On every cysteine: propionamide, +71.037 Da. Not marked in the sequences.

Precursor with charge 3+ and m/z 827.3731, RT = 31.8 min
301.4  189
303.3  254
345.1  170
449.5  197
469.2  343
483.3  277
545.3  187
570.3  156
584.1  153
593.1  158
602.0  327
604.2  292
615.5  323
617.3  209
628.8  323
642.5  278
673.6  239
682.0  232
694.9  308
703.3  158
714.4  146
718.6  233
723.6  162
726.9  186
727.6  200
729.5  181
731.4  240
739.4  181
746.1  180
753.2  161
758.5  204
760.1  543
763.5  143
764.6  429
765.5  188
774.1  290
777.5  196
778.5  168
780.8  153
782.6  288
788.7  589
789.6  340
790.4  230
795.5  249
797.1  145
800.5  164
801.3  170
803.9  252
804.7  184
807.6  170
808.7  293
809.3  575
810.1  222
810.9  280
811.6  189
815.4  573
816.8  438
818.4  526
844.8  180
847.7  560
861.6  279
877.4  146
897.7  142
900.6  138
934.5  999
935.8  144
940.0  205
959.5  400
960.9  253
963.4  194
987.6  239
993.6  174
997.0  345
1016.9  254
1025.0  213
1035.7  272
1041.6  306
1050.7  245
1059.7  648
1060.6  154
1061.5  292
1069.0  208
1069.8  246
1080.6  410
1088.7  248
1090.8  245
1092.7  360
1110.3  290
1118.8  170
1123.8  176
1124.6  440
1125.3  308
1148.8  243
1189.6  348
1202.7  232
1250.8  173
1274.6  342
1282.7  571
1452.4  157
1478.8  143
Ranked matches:
  SKSPADSGNDQDAN[+0.9840]GTSSSQLSTPK	0.80
  SKSPADSGN[+0.9840]DQDANGTSSSQLSTPK	0.10
The site of the modification is ambiguous.
Annotation (best match):
934.5  y(9)
847.7  y(8)
959.5  b(10)
1092.7  y(11)
602.0  b(12)^2+
694.9  b(14)^2+
604.2  y(12)^2+
774.1  b(16)^2+
1035.7  y(10)
303.3  b(3)
673.6  y(6) or b(7)
1202.7  b(12)
1025.0  b(21)^2+
545.3  y(5)
345.1  y(3)
723.6  b(15)^2+

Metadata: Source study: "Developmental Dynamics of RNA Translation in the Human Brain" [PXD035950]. Organism(s): Homo sapiens. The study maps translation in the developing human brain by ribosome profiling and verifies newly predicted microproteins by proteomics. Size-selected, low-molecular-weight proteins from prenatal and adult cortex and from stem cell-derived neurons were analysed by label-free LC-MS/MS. The sample: material: neurons. For digestion, trypsin was used. Fragment spectra were generated by CID and measured on LTQ Orbitrap Velos. Fragments were measured at unit resolution, so match them within 0.5 m/z.